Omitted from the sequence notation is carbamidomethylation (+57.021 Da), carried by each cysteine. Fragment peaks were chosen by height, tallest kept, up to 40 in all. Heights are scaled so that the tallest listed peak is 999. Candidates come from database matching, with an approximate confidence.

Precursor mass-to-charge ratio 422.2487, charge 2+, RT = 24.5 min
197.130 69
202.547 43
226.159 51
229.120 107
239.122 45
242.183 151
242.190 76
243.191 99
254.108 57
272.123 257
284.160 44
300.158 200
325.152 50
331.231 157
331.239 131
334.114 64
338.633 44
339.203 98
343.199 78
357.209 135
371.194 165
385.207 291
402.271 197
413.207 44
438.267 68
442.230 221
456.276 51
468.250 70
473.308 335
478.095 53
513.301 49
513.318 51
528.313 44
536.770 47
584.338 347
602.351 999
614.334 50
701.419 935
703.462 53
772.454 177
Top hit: AAVEAALKA
Confidence: 99%
Calculated monoisotopic mass: 842.4862 Da
Error: -3.9 ppm
Explained intensity: 72%
Source protein: UTP--glucose-1-phosphate uridylyltransferase (CCNA_03752, A0A0H3CCD6)
Position in protein: 290-298
Measured neutral mass: 842.483 Da
Fragment matches: 331.231 = y3 +LKA, 402.271 = y4 +A, 473.308 = y5 +A, 602.351 = y6 +E, 701.419 = y7 +V, 772.454 = y8 +A, 371.194 = b4, 442.230 = b5 +A, 584.338 = y6-H2O, 343.199 = a4, 229.120 = VE internal, 272.123 = EAA internal, 300.158 = AVE internal, 385.207 = EAAL internal

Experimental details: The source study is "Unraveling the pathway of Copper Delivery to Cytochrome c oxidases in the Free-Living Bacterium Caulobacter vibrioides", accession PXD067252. Source species: Caulobacter vibrioides NA1000. Experimental condition: strain: NA1000; material: whole cells. The proteins underwent trypsin digestion. The spectra were recorded on timsTOF Pro.